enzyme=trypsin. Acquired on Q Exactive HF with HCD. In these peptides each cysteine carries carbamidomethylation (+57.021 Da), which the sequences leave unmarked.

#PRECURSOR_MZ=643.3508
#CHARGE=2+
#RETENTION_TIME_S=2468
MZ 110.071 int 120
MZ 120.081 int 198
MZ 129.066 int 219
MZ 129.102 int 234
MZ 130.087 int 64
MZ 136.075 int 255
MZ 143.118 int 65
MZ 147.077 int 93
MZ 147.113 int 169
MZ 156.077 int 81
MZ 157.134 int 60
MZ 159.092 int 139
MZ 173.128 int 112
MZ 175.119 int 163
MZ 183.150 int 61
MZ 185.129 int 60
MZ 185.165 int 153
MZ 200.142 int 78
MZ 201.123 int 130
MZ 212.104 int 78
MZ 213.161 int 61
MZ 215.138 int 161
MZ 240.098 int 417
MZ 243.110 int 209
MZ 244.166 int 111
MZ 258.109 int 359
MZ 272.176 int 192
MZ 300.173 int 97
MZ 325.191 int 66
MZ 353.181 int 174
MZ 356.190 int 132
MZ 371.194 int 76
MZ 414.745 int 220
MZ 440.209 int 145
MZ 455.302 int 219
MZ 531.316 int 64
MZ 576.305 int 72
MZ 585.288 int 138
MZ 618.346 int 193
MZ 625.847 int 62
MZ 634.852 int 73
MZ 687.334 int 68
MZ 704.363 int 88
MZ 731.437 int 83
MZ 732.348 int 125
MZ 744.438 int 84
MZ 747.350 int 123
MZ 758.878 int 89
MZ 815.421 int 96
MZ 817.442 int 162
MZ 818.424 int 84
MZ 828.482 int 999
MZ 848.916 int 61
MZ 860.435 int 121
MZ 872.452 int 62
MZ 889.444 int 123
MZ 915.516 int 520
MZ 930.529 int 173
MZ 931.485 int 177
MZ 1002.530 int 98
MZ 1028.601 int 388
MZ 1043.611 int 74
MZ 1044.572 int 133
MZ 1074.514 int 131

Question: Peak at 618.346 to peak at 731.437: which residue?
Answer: For a gap of 113.091, the match is leucine or isoleucine (L/I), with residue mass 113.084.

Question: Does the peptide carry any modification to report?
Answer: Modifications to report: none.

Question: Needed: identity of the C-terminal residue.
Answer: K, that is, lysine.

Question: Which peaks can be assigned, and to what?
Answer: y8 = 828.482 | y9 = 915.516 | b2-H2O = 240.098 | y10 = 1028.601 | b2 = 258.109 | y1-H2O = 129.102 | y8++ = 414.745 | y6 = 618.346 | b3-H2O = 353.181 | y1 = 147.113 | b4-H2O = 440.209 | int LS = 201.123 | int LS-CO = 173.128 | y7 = 731.437 | b3 = 371.194 | y5 = 531.316 | y1-NH3 = 130.087 | int AL = 185.129 | int AL-CO = 157.134

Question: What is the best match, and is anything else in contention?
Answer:
1. EQLSPLSAALEK | 99%

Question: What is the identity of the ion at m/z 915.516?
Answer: That's y9 at m/z 915.516, in other words the last 9 residues (SPLSAALEK), charge 1+.